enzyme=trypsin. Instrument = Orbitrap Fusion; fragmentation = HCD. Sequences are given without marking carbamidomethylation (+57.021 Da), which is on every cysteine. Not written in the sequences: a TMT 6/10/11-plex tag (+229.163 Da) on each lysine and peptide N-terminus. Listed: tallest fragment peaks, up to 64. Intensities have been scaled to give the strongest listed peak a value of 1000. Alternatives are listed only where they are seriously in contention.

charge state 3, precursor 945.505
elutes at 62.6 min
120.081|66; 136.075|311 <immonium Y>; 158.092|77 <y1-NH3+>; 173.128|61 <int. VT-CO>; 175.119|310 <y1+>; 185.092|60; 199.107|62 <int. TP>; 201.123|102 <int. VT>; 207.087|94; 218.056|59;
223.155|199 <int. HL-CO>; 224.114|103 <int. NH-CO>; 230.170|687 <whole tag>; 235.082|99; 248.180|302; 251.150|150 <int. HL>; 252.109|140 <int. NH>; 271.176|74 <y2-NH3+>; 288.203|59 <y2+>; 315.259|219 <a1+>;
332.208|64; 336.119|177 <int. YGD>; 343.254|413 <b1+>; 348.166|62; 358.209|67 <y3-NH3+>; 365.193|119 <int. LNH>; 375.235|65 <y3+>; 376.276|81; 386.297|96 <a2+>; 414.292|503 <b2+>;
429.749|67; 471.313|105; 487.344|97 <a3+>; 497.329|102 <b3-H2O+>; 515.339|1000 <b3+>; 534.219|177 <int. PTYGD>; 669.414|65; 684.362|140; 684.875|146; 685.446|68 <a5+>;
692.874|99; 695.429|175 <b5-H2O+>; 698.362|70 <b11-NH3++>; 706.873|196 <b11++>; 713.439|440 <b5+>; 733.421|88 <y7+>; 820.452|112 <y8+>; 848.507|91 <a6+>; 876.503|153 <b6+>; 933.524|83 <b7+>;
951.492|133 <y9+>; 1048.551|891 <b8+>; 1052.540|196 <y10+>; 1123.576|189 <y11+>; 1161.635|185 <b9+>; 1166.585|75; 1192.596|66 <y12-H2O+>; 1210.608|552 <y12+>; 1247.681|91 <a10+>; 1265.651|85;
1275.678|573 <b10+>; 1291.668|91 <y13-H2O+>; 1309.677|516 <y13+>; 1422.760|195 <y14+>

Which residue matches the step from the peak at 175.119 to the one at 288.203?
Delta = 113.084; match: leucine or isoleucine (L/I) (residue mass 113.084).

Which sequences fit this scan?
LATPTYGDLNHLVSATMSGVTTSLR, near certain, 99%

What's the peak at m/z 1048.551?
m/z 1048.551 is due to b8+, that is, the first 8 residues (LATPTYGD), charge 1+.

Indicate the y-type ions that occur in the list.
y1, y2, y3, y7, y8, y9, y10, y11, y12, y13 and y14.

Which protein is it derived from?
Tubulin beta-3 chain (Tubb3, Q4QRB4), residues 217 to 241.